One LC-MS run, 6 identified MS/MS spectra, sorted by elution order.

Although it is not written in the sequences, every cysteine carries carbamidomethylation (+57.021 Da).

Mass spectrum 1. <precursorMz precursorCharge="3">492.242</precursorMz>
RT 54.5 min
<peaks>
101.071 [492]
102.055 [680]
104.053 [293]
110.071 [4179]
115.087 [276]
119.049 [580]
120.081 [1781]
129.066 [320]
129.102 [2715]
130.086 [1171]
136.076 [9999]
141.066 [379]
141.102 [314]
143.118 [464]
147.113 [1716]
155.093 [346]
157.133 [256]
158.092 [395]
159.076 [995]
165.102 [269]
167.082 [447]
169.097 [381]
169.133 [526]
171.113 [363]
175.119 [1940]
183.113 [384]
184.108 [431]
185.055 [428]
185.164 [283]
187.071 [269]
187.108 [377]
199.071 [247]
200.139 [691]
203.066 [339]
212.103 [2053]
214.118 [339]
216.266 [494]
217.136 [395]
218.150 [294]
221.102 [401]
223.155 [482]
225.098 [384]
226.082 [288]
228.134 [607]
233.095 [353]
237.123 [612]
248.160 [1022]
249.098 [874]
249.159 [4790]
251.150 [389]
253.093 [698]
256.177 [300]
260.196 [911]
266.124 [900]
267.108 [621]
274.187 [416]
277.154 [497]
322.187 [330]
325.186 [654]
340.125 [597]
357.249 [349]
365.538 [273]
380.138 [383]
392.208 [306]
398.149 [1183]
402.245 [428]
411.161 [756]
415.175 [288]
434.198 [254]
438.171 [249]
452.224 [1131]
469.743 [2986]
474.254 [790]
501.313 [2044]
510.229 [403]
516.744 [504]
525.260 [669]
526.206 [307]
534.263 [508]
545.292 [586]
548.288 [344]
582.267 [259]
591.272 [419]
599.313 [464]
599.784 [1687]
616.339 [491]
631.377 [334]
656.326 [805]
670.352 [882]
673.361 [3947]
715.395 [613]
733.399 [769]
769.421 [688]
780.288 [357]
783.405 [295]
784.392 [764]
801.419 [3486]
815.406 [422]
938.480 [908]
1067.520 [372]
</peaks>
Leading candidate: YIMEHQGDVQVR, probability 0.99
Interpreted peaks: 136.08 imm. Y, 249.16 a2, 110.07 imm. H, 673.36 y6, 801.42 y7, 469.74 y8^2+, 501.31 y4, 175.12 y1, 599.78 y10^2+, 398.15 int MEH, 938.48 y8, 266.12 int HQ, 249.10 int EH-18, 656.33 y11^2+, 784.39 y7-17, 200.14 int VQ-28, 102.06 imm. E, 525.26 y9-18^2+, 267.11 int EH, 228.13 int VQ, 534.26 y9^2+, 277.15 b2, 101.07 imm. Q, 616.34 y5, 599.31 y5-17, 402.25 y3, 591.27 y10-17^2+, 274.19 y2, 158.09 y1-17, 380.14 int MEH-18, 1067.52 y9, 526.21 int MEHQ, 392.21 y7-18^2+, 256.18 y2-18, 783.41 y7-18, 104.05 imm. M, 438.17 int HQGD

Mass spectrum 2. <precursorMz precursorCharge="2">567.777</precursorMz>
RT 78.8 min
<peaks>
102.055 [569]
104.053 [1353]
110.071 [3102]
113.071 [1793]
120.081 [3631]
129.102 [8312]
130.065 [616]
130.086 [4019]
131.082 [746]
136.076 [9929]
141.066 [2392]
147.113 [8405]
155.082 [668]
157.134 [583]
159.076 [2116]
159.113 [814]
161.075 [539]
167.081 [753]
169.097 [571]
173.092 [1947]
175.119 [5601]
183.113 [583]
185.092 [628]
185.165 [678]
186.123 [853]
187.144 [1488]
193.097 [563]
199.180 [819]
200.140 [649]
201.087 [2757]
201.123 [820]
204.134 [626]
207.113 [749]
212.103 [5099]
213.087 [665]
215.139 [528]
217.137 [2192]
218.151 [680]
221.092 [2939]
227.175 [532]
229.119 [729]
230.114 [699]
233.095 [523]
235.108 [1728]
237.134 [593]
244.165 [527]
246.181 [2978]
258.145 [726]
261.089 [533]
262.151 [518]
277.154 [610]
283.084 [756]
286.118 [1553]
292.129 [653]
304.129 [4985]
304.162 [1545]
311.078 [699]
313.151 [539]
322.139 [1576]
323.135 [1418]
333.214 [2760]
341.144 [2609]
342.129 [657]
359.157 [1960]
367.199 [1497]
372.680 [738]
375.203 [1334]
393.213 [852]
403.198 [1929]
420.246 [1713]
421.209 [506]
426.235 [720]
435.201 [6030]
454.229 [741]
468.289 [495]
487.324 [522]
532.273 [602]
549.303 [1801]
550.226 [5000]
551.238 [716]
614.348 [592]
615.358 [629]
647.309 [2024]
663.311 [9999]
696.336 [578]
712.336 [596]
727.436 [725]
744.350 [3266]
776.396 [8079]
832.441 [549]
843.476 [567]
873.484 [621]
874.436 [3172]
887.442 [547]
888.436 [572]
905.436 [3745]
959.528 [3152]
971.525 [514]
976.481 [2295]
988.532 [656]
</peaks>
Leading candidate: GTAEIIDMER, probability 0.99
Interpreted peaks: 663.31 y5, 776.40 y6, 435.20 y3, 175.12 y1, 212.10 b3-18, 550.23 y4, 905.44 y7, 341.14 b4-18, 141.07 b2-18, 976.48 y8, 159.08 b2, 359.16 b4, 304.16 y2, 104.05 imm. M, 131.08 a2, 454.23 b5-18, 230.11 b3, 102.06 imm. E, 887.44 y7-18

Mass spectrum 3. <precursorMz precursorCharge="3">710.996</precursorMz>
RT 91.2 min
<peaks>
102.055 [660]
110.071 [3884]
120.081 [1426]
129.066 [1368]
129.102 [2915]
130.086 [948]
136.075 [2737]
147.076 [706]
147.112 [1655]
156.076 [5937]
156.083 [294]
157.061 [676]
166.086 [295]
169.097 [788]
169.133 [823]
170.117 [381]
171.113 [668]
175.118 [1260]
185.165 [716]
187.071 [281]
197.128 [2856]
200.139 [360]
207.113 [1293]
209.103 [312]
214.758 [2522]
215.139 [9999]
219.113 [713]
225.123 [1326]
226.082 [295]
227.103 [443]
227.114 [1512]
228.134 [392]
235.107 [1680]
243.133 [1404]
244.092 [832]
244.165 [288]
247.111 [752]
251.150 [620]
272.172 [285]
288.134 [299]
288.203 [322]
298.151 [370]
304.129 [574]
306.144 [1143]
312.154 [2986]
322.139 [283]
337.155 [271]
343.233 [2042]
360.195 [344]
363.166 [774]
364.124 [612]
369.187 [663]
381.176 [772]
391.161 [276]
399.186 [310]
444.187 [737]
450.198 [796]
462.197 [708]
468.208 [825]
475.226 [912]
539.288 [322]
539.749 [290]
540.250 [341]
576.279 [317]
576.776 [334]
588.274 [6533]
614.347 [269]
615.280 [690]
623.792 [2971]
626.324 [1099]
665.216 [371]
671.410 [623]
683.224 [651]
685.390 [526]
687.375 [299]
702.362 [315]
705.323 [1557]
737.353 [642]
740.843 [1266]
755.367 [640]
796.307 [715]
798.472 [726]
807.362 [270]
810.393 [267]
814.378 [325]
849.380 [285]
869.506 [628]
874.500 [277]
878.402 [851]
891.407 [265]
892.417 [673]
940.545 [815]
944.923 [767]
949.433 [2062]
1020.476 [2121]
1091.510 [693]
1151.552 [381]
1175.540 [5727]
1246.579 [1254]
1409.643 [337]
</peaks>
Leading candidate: EISSSFAYAPEGHESGLAAAH, probability 0.99
Interpreted peaks: 215.14 a2, 588.27 y12^2+, 156.08 y1, 1175.54 y12, 110.07 imm. H, 312.15 b3-18, 623.79 y13^2+, 136.08 imm. Y, 235.11 int SF, 705.32 y14^2+, 227.11 y2, 120.08 imm. F, 243.13 b2, 225.12 b2-18, 207.11 int SF-28, 740.84 y15^2+, 1246.58 y13, 306.14 int SFA, 626.32 y7, 475.23 y10^2+, 169.10 int AP, 944.92 y19^2+, 219.11 int FA, 892.42 y9, 171.11 int GL, 369.19 y4, 102.06 a1, 737.35 y8-18, 755.37 y8, 304.13 int SSF-18, 227.10 int PE, 298.15 y3, 540.25 y11^2+ isotope, 1409.64 y14, 814.38 y16^2+, 539.29 y6, 209.10 y2-18, 399.19 b4-18, 288.13 int SFA-18, 539.75 y11^2+, 322.14 int SSF, 187.07 int EG

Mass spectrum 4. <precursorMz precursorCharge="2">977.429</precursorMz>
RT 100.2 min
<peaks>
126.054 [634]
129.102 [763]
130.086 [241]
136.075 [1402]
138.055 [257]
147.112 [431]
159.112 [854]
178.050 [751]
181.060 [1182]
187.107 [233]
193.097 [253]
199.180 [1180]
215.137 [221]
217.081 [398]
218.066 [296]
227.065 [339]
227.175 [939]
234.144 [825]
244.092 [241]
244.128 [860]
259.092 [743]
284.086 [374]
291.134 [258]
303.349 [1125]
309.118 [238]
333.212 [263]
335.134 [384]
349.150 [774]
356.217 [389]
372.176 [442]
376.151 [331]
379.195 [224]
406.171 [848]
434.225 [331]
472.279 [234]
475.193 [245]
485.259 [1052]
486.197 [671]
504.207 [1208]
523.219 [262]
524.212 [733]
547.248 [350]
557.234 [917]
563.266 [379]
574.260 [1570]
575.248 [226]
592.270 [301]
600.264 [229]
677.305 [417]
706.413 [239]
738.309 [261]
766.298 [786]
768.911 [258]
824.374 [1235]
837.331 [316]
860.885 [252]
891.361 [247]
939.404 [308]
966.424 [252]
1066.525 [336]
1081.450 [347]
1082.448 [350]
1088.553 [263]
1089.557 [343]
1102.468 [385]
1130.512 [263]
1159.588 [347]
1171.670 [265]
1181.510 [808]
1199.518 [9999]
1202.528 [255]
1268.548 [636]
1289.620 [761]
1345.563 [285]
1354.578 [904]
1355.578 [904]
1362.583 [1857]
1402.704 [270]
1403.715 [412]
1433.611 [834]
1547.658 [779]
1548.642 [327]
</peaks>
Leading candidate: SVGYNAYPYDFNEASEK, probability 0.99
Interpreted peaks: 1199.52 y10, 1362.58 y11, 574.26 b6-18, 136.08 imm. Y, 824.37 y7, 504.21 b5-17, 244.13 b3, 159.11 a2, 406.17 int GYNA, 1433.61 y12, 1181.51 y10-18, 766.30 int PYDFNE, 1547.66 y13, 349.15 int YNA, 129.10 y1-18, 147.11 y1, 677.31 y6, 217.08 int SE, 1102.47 y9, 335.13 int GYN, 563.27 y5, 376.15 int PYD, 434.23 y4, 939.40 y8, 592.27 b6, 1345.56 y11-17, 523.22 int PYDF, 738.31 b7-17, 244.09 int NE, 130.09 y1-17, 187.11 b2, 600.26 y10^2+, 575.25 b6-17

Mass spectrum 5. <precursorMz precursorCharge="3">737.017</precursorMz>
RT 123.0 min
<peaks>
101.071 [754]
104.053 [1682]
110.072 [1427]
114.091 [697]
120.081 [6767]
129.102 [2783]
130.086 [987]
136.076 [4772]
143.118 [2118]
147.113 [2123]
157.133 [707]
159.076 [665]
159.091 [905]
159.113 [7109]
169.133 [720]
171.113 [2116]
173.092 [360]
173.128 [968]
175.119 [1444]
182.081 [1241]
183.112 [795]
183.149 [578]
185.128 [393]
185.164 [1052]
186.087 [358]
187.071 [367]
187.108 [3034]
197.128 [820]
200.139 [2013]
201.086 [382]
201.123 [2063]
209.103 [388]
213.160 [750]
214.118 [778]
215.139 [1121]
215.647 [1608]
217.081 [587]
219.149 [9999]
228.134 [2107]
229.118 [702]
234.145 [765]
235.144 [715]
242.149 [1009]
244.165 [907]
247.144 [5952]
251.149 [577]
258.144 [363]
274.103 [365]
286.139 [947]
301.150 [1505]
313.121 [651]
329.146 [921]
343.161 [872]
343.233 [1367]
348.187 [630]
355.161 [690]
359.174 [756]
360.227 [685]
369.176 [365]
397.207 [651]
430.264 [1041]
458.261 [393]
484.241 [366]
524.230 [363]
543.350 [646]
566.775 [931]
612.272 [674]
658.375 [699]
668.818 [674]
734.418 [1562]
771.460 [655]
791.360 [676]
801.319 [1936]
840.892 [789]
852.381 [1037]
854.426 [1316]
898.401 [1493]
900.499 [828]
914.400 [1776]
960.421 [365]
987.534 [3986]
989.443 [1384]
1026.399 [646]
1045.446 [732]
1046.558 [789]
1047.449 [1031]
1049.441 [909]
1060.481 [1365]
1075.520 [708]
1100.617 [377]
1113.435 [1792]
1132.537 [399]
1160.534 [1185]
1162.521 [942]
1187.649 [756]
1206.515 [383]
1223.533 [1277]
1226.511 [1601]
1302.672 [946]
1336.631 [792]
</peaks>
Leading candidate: SVNLDVNMLYAHNENFNSK, probability 0.99
Interpreted peaks: 159.11 a2, 120.08 imm. F, 136.08 imm. Y, 187.11 b2, 129.10 y1-18, 147.11 y1, 104.05 imm. M, 301.15 b3, 898.40 y15^2+, 110.07 imm. H, 989.44 y8, 1060.48 y9, 1223.53 y10, 852.38 y7, 130.09 y1-17, 329.15 int DVN, 343.16 int NLD, 1336.63 y11, 840.89 y14^2+, 234.15 y2, 359.17 int NML, 791.36 y13^2+, 612.27 y10^2+, 668.82 y11^2+, 397.21 b4-17, 348.19 y3, 1132.54 b10-17, 1206.52 y10-17

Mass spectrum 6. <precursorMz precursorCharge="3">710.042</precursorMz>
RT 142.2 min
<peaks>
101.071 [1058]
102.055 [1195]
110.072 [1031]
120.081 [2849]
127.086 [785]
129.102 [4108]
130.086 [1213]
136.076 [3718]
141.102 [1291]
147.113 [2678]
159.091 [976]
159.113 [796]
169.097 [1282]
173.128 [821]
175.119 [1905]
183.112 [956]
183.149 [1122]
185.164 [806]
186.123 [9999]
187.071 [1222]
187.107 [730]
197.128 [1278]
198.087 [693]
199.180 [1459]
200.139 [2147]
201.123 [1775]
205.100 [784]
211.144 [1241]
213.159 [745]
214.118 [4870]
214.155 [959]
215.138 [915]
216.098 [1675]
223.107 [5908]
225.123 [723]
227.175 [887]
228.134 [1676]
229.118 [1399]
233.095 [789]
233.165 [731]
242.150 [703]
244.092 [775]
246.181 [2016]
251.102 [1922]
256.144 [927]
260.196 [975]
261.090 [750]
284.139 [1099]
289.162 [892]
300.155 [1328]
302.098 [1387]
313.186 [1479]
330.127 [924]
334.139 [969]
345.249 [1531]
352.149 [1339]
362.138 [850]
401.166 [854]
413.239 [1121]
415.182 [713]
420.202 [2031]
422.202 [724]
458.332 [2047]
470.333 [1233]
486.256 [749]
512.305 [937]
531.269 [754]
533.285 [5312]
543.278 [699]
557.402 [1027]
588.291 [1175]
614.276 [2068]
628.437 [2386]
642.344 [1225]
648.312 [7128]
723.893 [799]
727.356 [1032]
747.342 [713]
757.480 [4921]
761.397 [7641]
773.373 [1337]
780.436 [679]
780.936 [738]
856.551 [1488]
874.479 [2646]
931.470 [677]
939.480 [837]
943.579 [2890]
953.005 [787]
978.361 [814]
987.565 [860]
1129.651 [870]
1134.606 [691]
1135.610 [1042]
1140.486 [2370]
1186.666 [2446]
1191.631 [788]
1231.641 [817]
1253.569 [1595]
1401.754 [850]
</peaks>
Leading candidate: NVVDDALSQGGESIDAVLVVK, probability 0.99
Interpreted peaks: 186.12 a2, 214.12 b2, 129.10 y1-18, 943.58 y9, 147.11 y1, 1186.67 y12, 628.44 y6, 614.28 b6, 458.33 y4, 246.18 y2, 345.25 y3, 856.55 y8, 313.19 b3, 302.10 int DDA, 300.16 int DAL, 130.09 y1-17, 102.06 imm. E, 101.07 imm. Q, 727.36 b7, 557.40 y5, 330.13 int VDD, 1129.65 y11, 401.17 int VDDA, 1401.75 y14, 173.13 y3^2+, 244.09 int GGE, 415.18 int DDAL
Probably co-isolated: SYTMEVGKDELILDLMNR, charge 3, m/z 709.69; its peaks: 175.12 y1, 251.10 b2, 289.16 y2, 352.15 b3, 420.20 y3, 533.29 y4, 648.31 y5, 761.40 y6, 874.48 y7, 987.57 y8, 1140.49 b10, 1253.57 b11

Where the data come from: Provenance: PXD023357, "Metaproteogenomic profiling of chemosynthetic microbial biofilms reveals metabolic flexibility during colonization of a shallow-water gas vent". Conditions of this sample: organism: microbial mat metagenome (Epsilon- and Gammaproteobacteria); material: filamentous microbial biofilm; setting: shallow-water marine gas vent, about 3 m depth; extract: total protein, Laemmli buffer and urea, in-gel trypsin digest; method: label-free nanoLC-MS/MS, C18, Q Exactive HF, data-dependent acquisition. Protease: trypsin.